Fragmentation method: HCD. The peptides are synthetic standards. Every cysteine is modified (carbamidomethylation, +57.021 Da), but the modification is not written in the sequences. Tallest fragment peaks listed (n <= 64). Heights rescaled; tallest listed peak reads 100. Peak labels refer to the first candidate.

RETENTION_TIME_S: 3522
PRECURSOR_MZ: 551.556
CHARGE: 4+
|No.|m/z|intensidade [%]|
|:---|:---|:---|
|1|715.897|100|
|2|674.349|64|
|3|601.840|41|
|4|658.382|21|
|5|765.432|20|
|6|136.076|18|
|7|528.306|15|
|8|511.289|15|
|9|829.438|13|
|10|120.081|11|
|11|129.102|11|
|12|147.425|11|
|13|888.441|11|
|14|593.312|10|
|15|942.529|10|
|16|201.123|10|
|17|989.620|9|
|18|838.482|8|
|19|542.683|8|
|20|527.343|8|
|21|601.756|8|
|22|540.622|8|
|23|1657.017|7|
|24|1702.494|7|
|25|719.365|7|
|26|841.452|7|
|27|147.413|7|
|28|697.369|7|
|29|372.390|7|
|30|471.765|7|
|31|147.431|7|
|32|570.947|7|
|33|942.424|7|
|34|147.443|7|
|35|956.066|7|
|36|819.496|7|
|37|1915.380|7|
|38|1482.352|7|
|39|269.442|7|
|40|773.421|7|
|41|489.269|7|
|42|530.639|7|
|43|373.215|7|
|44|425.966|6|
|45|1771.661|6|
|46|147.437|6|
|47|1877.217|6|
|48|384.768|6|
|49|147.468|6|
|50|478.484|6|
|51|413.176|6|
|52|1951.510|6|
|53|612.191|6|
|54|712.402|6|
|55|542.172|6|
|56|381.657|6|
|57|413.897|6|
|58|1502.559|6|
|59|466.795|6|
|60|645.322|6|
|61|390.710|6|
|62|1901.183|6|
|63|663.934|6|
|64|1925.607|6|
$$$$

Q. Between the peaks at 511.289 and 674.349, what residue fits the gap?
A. The separation is 163.060, consistent with tyrosine (Y) at residue mass 163.063.

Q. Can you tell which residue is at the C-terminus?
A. It is lysine (K).

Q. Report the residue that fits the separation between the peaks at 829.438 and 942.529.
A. Peak-to-peak difference 113.091; matches leucine or isoleucine (L/I), residue mass 113.084.

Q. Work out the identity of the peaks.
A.
593.312	y5
829.438	y7 +HV
942.529	y8 +I
471.765	y8++
528.306	y9++ +I
601.840	y10++ +F
658.382	y11++ +L
715.897	y12++ +D
765.432	y13++ +V
511.289	b5
674.349	b6 +Y
773.421	b7 +V
888.441	b8 +D
129.102	y1-H2O
489.269	internal DLFI
120.081	imm F
136.076	imm Y

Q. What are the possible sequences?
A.
* KLGPDYVDLFIIHVPFAMK (99%)

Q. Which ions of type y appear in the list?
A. y5, y7, y8, y9, y10, y11, y12 and y13.

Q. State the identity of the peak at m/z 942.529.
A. m/z 942.529 is identified as y8, representing the last 8 residues (IHVPFAMK), charge 1+.

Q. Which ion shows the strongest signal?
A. At m/z 715.897: y12++, corresponding to the last 12 residues (DLFIIHVPFAMK), charge 2+.